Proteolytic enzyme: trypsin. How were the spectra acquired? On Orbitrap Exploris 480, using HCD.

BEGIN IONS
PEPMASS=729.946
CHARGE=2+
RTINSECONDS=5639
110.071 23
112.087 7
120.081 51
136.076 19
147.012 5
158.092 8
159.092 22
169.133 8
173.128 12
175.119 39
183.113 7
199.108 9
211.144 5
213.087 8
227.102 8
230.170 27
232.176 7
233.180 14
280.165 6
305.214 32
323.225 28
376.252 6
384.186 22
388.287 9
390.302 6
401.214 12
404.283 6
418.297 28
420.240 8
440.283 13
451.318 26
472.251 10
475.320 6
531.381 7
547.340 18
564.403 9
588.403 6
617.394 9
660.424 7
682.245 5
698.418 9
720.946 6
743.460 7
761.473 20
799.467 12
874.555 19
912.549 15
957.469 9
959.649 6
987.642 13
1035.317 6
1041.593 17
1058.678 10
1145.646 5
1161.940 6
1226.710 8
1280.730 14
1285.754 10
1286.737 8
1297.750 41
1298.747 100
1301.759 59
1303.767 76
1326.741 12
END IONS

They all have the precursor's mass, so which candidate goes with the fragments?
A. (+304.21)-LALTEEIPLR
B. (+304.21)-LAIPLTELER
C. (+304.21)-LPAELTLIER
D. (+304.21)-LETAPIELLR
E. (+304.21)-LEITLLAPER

Candidate E, (+304.21)-LEITLLAPER. Matching the b and y ions to the spectrum gives 3 for A, 3 for B, 3 for C, 5 for D and 14 for E.

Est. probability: 99%
Peaks accounted for: imm R-NH3 = 112.087, y1-NH3 = 158.092, y1 = 175.119, intact tag = 305.214, y3-NH3 = 384.186, a1 = 390.302, y3 = 401.214, b1 = 418.297, y4 = 472.251, b2 = 547.340, b3 = 660.424, y6 = 698.418, precursor-H2O++ = 720.946, b4-H2O = 743.460, b4 = 761.473, y7 = 799.467, b5 = 874.555, y8 = 912.549, a6 = 959.649, b6 = 987.642, y9 = 1041.593, b7 = 1058.678